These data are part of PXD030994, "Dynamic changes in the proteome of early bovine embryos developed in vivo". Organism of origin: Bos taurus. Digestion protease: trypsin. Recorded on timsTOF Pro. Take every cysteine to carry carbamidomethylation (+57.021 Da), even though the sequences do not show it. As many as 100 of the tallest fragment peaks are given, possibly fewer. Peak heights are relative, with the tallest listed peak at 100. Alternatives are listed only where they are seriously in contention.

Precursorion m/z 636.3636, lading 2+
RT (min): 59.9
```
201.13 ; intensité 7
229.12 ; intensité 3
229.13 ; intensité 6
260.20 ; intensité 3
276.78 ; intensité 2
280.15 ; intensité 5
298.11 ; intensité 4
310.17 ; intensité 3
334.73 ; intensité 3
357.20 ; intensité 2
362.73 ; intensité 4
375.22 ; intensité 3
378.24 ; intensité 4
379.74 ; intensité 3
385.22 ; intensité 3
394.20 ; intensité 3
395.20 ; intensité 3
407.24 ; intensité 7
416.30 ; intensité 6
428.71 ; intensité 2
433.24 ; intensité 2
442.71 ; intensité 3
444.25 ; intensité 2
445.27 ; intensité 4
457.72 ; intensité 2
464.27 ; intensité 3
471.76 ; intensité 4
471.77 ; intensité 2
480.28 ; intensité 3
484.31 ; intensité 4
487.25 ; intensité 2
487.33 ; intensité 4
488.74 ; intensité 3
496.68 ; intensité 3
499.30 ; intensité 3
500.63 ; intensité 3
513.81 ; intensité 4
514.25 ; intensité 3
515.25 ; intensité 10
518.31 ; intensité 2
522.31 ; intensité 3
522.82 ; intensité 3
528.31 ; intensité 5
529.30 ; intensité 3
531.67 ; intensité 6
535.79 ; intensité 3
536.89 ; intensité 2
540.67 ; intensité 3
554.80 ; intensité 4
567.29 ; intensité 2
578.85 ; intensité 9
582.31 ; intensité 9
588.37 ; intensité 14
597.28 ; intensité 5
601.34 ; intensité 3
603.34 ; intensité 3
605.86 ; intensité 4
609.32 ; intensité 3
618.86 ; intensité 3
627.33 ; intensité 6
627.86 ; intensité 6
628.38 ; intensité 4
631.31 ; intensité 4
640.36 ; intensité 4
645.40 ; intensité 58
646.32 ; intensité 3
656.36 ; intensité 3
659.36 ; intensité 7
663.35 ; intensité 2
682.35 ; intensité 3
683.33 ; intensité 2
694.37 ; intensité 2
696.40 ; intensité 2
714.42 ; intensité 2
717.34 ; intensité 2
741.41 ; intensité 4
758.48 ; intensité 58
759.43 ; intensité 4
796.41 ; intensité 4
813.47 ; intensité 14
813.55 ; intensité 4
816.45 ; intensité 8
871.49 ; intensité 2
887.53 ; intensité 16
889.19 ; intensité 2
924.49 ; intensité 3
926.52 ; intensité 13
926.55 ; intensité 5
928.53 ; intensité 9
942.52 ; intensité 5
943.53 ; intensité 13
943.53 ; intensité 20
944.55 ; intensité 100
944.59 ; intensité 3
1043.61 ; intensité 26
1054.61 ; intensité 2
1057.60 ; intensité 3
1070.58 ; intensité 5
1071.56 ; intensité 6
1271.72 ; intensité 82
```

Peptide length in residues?
It has 12 residues.

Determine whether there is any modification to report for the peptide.
None to report.

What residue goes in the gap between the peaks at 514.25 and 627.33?
Measured gap 113.08 versus residue mass 113.08: a match to leucine or isoleucine (L/I).

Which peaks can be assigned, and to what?
201.13 [a2] | 229.12 [b2] | 310.17 [b3-H2O] | 379.74 [y7(2+)] | 416.30 [y3] | 487.33 [y4] | 514.25 [b5] | 522.31 [y10(2+)] | 522.82 [y10(2+) isotope] | 554.80 [b11-NH3(2+)] | 578.85 [y11(2+)] | 588.37 [y5] | 609.32 [b6-H2O] | 627.33 [b6] | 628.38 [y6-NH3] | 645.40 [y6] | 758.48 [y7] | 887.53 [y8] | 926.52 [y9-H2O] | 944.55 [y9] | 1043.61 [y10] | 1271.72 [p]

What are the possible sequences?
DLVGELGTAIRK 99%

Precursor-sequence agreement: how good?
The computed m/z is 636.3695; the error is therefore -9.3 ppm.

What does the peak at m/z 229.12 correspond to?
Peak at m/z 229.12, assigned b2: the first 2 residues (DL), charge 1+.